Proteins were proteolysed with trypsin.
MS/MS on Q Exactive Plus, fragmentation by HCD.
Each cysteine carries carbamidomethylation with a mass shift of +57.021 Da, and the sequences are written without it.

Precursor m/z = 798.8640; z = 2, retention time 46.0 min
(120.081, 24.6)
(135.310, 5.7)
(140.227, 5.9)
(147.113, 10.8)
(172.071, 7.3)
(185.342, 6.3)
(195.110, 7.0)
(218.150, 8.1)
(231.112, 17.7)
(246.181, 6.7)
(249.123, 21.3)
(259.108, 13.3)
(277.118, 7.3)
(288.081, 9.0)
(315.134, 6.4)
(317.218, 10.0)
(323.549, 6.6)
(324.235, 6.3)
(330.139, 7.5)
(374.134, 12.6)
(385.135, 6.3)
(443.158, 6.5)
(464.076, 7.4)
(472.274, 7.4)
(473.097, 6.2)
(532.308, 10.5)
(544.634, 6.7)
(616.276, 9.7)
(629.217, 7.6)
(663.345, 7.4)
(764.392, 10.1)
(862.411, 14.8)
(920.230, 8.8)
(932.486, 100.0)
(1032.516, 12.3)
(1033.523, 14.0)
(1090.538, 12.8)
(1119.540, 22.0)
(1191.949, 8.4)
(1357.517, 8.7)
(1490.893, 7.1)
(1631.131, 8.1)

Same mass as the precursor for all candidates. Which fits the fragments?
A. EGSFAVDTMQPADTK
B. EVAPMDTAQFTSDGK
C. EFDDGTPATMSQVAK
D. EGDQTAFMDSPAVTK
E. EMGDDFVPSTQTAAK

Answer: C

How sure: secure
Peak labels: 120.081 is immonium F, 147.113 is y1, 218.150 is y2, 249.123 is a2, 259.108 is b2-H2O, 277.118 is b2, 288.081 is int. DDG, 317.218 is y3, 374.134 is b3-H2O, 532.308 is y5, 616.276 is int. PATMSQ, 663.345 is y6, 764.392 is y7, 932.486 is y9, 1033.523 is y10